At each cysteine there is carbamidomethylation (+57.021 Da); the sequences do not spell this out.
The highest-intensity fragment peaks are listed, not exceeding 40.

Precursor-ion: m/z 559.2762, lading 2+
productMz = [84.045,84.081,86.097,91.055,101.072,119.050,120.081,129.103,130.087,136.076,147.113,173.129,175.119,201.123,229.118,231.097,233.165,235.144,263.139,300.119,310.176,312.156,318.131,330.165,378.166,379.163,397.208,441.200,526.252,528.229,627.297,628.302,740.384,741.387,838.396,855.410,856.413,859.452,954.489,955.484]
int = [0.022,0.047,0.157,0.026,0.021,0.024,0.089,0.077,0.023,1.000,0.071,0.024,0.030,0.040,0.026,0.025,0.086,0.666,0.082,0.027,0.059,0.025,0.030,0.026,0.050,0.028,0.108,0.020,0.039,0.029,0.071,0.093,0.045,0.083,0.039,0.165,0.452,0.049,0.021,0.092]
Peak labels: 147.113 = y1+, 310.176 = y2+, 397.208 = y3+, 526.252 = y4+, 627.297 = y5+, 740.384 = y6+, 855.410 = y7+, 263.139 = b2+, 378.166 = b3+, 129.103 = y1-H2O+, 130.087 = y1-NH3+, 235.144 = a2+, 201.123 = internal DL-CO, 229.118 = internal DL, 231.097 = internal TE, 300.119 = internal TES-H2O, 312.156 = internal DLT-H2O, 318.131 = internal TES, 330.165 = internal DLT, 84.045 = imm. E-H2O, 84.081 = imm. K-NH3, 86.097 = imm. L/I, 136.076 = imm. Y
Rank 1: YVDLTESYK, 0.99
Mods: none
Chemical formula: C51H76N10O18
Theoretical neutral mass: 1116.5339 Da
Error: +3.5 ppm
Explained intensity: 71%
Bonds covered: 7 of 8
Measured neutral mass: 1116.538 Da
Residues whose order the peaks leave open: Y1-V2

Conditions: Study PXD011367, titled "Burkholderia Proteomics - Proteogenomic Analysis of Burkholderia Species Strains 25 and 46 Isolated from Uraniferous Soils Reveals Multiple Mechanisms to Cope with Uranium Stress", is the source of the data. Taxon: Burkholderia sp. H5.7(2011). Recorded for this sample: strain: SRS-46; genome: SAMN08567954; material: cells; treatment: untreated (no uranium); dose: 0 µM uranium; time: 1 day; medium: 4 M medium with 0.04% yeast extract. Proteins were digested with trypsin. MS instrument: Q Exactive.